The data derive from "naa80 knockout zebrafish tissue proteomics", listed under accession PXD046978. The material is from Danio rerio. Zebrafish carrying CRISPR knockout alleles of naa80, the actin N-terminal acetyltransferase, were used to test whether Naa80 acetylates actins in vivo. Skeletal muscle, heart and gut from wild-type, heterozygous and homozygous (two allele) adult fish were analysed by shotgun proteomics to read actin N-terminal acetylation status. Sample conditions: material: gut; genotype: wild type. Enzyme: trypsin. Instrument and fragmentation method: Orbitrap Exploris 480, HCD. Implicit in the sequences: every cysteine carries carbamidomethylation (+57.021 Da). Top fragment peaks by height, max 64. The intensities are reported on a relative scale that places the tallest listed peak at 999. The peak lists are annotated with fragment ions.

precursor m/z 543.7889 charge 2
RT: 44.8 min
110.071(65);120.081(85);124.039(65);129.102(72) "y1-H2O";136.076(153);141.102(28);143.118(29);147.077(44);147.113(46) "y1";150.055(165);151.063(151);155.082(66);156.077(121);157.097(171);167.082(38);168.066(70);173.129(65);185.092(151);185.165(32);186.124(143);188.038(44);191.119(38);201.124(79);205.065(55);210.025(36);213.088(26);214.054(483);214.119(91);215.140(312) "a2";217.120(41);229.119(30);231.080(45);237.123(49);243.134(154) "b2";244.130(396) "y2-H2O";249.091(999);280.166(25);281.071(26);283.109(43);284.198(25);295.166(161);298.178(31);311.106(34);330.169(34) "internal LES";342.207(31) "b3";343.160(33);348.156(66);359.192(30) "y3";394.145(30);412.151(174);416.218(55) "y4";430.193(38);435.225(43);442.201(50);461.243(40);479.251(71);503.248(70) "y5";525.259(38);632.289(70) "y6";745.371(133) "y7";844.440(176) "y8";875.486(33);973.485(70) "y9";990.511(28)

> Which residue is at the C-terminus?
Lysine (K).

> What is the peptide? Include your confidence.
LEVLESGPDK
Confidence in the match: confident

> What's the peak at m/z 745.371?
Assignment for m/z 745.371: y7, i.e. the last 7 residues (LESGPDK), charge 1+.

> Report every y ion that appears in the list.
y1, y3, y4, y5, y6, y7, y8 and y9.